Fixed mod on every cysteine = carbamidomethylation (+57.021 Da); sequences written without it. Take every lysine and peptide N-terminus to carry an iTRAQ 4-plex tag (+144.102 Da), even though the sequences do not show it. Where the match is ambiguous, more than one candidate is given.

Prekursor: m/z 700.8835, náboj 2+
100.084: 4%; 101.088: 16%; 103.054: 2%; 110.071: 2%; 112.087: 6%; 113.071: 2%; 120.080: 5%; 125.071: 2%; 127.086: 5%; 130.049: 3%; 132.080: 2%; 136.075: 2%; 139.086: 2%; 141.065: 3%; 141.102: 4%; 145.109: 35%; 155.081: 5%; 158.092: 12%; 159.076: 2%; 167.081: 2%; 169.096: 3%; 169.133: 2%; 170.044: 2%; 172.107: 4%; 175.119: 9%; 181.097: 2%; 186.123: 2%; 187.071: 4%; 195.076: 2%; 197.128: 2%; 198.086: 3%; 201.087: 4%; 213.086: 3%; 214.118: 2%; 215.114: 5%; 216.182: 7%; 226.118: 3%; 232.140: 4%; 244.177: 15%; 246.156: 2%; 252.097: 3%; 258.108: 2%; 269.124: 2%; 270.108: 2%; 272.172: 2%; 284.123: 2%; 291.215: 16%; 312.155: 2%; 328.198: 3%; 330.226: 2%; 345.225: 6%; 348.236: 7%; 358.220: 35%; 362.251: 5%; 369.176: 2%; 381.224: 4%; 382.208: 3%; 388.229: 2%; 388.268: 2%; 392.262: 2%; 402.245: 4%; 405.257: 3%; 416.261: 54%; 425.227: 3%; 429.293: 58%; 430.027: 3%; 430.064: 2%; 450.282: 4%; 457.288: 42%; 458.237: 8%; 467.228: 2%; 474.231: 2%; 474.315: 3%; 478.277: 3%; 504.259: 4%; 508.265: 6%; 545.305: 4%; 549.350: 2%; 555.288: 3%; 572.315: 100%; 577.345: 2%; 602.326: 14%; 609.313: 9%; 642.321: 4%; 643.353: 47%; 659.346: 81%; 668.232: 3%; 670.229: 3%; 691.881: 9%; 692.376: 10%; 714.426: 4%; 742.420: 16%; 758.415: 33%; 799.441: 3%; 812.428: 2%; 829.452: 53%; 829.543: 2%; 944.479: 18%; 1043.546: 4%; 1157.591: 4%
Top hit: VNVDAVGGEALGR
ID confidence: almost certain, 99%
PTMs: only the fixed ones
Theoretical neutral mass: 1399.7541 Da
Error: -1.2 ppm
Backbone bonds with an ion: 12 of 12
Source protein: Hemoglobin subunit delta (HBD, P02042)
Position in protein: 19-31
Precursor neutral mass: 1399.752 Da
Annotation: 175.12 y1, 232.14 y2, 345.23 y3, 416.26 y4, 545.31 y5, 602.33 y6, 659.35 y7, 758.42 y8, 829.45 y9, 944.48 y10, 1043.55 y11, 1157.59 y12, 244.18 b1, 358.22 b2, 457.29 b3, 572.32 b4, 643.35 b5, 742.42 b6, 799.44 b7, 158.09 y1-17, 215.11 y2-17, 328.20 y3-17, 642.32 y7-17, 812.43 y9-17, 555.29 b4-17, 216.18 a1, 330.23 a2, 429.29 a3, 714.43 a6, 691.88 p-18^2, 692.38 p-17^2, 159.08 int(DA-28), 186.12 int(NV-28), 187.07 int(DA), 201.09 int(EA), 214.12 int(NV), 258.11 int(GEA), 112.09 R-17 immonium, 145.11 cleaved tag

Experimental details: Organism(s): Homo sapiens. Experimental condition: material: brain vessel tissue; groups in itraq mix: control and three intracranial aneurysm subgroups (pooled). Digested with trypsin. The spectra come from LTQ Orbitrap, and fragmentation was by HCD.